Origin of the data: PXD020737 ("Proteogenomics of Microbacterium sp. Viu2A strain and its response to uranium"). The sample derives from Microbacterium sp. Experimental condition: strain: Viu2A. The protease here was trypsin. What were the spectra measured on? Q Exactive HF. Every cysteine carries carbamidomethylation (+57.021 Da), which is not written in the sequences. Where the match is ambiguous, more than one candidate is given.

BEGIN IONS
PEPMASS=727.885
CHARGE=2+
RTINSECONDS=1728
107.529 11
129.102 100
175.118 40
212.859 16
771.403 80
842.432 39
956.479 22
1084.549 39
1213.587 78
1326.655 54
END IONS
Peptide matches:
* KLEQNAPQELER	secure
Theoretical neutral mass: 1453.7525 Da
Intensity explained: 73%
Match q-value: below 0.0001
Neutral mass: 1453.755 Da
Interpreted peaks: {"175.12": "y1", "771.40": "y6", "842.43": "y7", "956.48": "y8", "1084.55": "y9", "1213.59": "y10", "1326.66": "y11"}